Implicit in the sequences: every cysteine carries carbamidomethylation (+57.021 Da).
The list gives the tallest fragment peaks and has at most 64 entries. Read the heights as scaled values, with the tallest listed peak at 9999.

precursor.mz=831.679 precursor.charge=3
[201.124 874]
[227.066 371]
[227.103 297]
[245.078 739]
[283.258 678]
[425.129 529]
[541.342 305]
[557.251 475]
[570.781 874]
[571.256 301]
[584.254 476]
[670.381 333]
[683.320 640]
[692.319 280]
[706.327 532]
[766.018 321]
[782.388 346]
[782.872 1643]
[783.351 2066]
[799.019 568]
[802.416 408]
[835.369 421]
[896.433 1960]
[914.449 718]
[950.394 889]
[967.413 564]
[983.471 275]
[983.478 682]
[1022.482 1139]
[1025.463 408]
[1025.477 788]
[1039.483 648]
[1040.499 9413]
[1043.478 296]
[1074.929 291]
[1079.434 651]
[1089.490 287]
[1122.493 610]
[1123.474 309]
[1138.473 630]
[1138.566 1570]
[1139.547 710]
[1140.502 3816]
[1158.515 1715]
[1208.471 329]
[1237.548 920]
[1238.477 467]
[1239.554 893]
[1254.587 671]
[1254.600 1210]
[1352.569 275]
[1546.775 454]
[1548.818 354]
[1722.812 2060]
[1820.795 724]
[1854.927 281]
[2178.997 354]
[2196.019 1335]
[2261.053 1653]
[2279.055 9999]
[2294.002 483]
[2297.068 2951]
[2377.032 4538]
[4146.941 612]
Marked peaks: 1040.499 y9-98, 1722.812 y15-98, 896.433 y7-18, 1158.515 b10-98, 1254.600 y11-98, 1237.548 y10, 1820.795 y15, 914.449 y7, 1139.547 y10-98, 983.478 y8-98, 283.258 y2, 683.320 internal PEIEDV, 1138.473 y9, 799.019 parent-98^3, 584.254 internal PEIED, 1238.477 b10-18, 1025.463 y17-18^2, 2178.997 y18-18, 782.388 y6-17, 670.381 y5, 541.342 y4, 1043.478 b9-98, 1854.927 y16-98, 692.319 y12-98^2, 1352.569 y11
Proposed peptides: {"ES[Phospho]EDK[Label:2H(4)]PEIEDVGS[Phospho]DEEEEK[Label:2H(4)]K[Label:2H(4)]": 0.99}
PTMs: phosphorylation on S2, a SILAC label on K5, phosphorylation on S13, a SILAC label on K19 and a SILAC label on K20; Theoretical neutral mass: 2492.0158 Da; Matched intensity: 37%; Bond coverage: 8 of 19; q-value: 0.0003; Source protein: Heat shock protein HSP 90-alpha (HSP90AA1, P07900); Protein positions: 251-270; Species: Homo sapiens

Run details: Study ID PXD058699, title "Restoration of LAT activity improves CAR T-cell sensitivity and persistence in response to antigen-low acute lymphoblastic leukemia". Material from Homo sapiens was analysed. The protease used was trypsin. Measured on Q Exactive HF-X. These are deconvoluted peaks, so an ion of higher charge, the precursor included, can appear at its 1+ m/z.